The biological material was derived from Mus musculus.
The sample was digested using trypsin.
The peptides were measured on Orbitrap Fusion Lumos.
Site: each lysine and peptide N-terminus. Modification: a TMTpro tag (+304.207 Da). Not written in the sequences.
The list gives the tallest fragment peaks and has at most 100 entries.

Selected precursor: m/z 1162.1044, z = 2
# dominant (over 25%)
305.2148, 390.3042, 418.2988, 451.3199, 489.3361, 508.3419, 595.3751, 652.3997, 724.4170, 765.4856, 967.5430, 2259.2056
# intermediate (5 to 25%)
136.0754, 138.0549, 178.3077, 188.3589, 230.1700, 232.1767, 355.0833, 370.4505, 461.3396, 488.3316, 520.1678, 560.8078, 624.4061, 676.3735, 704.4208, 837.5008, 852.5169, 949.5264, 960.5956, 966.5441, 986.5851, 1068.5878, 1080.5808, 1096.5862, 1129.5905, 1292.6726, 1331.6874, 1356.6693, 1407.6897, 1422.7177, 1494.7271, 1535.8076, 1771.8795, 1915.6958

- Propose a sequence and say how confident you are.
  LAYLSDEM(+15.99)NEIESGK
Confidence: secure

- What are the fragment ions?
  y1 = 451.3199 | y2 = 508.3419 | y3 = 595.3751 | y4 = 724.4170 | y5 = 837.5008 | y6 = 966.5441 | y7 = 1080.5808 | y9 = 1356.6693 | b1 = 418.2988 | b2 = 489.3361 | b3 = 652.3997 | b4 = 765.4856 | b5 = 852.5169 | b6 = 967.5430 | b7 = 1096.5862 | y9-CH4SO = 1292.6726 | y10-CH4SO = 1407.6897 | y11-CH4SO = 1494.7271 | b6-H2O = 949.5264 | b10-CH4SO = 1422.7177 | a1 = 390.3042 | a2 = 461.3396 | a3 = 624.4061 | a7 = 1068.5878 | int. EM(+15.99)NE = 520.1678 | immonium Y = 136.0754 | cleaved tag = 305.2148